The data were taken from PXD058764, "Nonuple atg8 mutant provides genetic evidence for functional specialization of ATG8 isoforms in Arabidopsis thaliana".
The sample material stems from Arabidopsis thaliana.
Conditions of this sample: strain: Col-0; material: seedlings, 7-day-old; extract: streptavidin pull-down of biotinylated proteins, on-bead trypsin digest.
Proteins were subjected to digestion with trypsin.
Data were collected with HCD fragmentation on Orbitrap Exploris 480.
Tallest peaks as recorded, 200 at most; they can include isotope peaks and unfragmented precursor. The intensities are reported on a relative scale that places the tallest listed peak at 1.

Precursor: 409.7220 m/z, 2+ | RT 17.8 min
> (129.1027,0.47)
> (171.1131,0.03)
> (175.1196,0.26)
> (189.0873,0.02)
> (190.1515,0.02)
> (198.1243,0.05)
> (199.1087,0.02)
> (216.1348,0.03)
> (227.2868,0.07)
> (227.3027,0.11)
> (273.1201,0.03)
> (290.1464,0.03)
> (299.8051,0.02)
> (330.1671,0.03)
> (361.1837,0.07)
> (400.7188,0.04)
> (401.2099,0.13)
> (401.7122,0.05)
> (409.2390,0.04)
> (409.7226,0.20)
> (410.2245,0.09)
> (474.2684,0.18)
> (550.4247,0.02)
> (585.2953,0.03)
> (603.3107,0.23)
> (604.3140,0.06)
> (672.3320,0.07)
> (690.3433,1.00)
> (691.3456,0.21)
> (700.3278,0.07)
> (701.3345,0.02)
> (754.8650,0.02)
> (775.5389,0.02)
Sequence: KSEALDR (confidence 98%)
Molecular formula: C33H59N11O13
Monoisotopic mass: 817.4294 Da
Mass error: +0.1 ppm
Share of listed intensity explained: 72%
Bond coverage: 5 of 6
Stretches of unproven order: A4-L5
Annotated peaks:
ion	m/z
y1	175.1196
y2	290.1464
y4	474.2684
y5	603.3107
y6	690.3433
b2	216.1348
y2-NH3	273.1201
y5-H2O	585.2953
y6-H2O	672.3320
b2-H2O	198.1243
b2-NH3	199.1087
precursor-H2O²⁺	400.7188
precursor-NH3²⁺	401.2099
precursor²⁺	409.7226
precursor-NH3²⁺ isotope	401.7122
precursor²⁺ isotope	410.2245
y5 isotope	604.3140
y6 isotope	691.3456